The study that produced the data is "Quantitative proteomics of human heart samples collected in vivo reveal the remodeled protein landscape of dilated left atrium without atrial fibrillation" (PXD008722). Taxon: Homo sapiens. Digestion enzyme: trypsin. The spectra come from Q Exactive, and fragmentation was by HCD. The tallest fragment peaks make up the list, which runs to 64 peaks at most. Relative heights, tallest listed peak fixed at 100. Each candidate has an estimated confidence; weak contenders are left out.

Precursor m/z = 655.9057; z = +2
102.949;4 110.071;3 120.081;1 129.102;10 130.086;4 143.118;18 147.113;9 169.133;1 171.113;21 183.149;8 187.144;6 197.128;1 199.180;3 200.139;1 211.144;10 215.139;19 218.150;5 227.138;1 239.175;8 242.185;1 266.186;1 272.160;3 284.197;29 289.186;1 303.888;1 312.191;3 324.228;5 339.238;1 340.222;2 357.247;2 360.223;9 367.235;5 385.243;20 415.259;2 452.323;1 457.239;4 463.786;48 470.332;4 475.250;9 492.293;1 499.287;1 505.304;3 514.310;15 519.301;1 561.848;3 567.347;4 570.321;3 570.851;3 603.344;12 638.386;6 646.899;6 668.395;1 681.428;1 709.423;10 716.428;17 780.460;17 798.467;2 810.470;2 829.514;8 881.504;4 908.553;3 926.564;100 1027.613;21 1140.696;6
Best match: GLLTPIIKDAAAK
Match confidence: 0.99
Modifications: none | Formula: C60H107N15O17 | Calculated mass: 1309.7969 Da | Precursor mass error: -0.1 ppm | Intensity explained: 86% | Observed mass: 1309.797 Da
Peaks accounted for:
y1-H2O 129.102
y1-NH3 130.086
a2 143.118
y1 147.113
b2 171.113
internal-PI-CO 183.149
internal-LT-CO 187.144
internal-LT-H2O 197.128
y2-H2O 200.139
internal-PI 211.144
internal-LT 215.139
y2 218.150
internal-IK 242.185
b3-H2O 266.186
y3-NH3 272.160
b3 284.197
y3 289.186
internal-LTP 312.191
internal-PII 324.228
a4 357.247
y4 360.223
b4-H2O 367.235
b4 385.243
y8^2 415.259
internal-PIIK 452.323
y5-H2O 457.239
y9^2 463.786
y5 475.250
y10-H2O^2 505.304
y10^2 514.310
y11-H2O^2 561.848
internal-PIIKD 567.347
y11^2 570.851
y6 603.344
internal-PIIKDA 638.386
p-H2O^2 646.899
y7 716.428
y8 829.514
y9-H2O 908.553
y9 926.564
y10 1027.613
y11 1140.696